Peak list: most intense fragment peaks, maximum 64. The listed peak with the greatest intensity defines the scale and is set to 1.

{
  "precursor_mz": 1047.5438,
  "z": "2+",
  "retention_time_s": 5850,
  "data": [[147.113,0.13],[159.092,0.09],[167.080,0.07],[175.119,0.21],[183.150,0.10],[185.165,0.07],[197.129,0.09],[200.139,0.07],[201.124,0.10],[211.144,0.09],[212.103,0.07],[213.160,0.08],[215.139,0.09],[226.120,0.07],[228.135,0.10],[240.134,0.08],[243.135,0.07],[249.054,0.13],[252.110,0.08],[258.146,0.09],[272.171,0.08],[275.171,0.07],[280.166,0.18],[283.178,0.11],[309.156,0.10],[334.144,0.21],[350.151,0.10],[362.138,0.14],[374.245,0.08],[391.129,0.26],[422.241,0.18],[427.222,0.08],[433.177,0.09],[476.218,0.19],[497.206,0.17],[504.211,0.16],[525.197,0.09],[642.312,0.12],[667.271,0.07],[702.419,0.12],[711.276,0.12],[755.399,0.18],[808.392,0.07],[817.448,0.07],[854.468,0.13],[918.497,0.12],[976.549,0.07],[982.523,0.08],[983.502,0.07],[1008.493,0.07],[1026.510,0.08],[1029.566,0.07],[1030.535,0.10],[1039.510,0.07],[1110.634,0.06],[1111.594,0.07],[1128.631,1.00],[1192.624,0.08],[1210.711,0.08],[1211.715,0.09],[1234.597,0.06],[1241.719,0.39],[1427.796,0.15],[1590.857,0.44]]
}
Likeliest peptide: AAPC(triox)IYWLPLTDSQIVQK
Reliability: probable, 90%
Modifications: trioxidation on C4
Monoisotopic mass: 2093.0503 Da
Error: +10.8 ppm
Cleavages seen: 12 of 17
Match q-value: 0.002
From protein: Apoptotic chromatin condensation inducer in the nucleus (ACIN1, Q9UKV3)
Location: 1220-1237
Species: Homo sapiens
Order not shown by the fragments: A1-P3, P9-L10, S13-I15
Annotated peaks:
147.113 y1
275.171 y2
374.245 y3
702.419 y6
817.448 y7
918.497 y8
1128.631 y10
1241.719 y11
1427.796 y12
1590.857 y13
240.134 b3
391.129 b4
504.211 b5
667.271 b6
258.146 y2-NH3
1110.634 y10-H2O
1111.594 y10-NH3
476.218 a5
183.150 internal LP-CO
185.165 internal IV-CO
197.129 internal LT-H2O
200.139 internal VQ-CO
211.144 internal LP
213.160 internal IV
215.139 internal LT
228.135 internal VQ
249.054 internal PC(triox)
350.151 internal YW
362.138 internal PC(triox)I
427.222 internal PLTD
433.177 internal APC(triox)I
642.312 internal PLTDSQ
159.092 immonium W

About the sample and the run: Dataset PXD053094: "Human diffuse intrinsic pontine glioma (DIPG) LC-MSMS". The sample was obtained from Homo sapiens. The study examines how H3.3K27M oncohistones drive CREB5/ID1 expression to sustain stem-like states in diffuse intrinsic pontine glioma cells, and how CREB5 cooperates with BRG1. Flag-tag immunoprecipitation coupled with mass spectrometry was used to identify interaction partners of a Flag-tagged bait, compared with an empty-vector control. Proteolytic enzyme: trypsin. MS/MS on Q Exactive HF, fragmentation by HCD.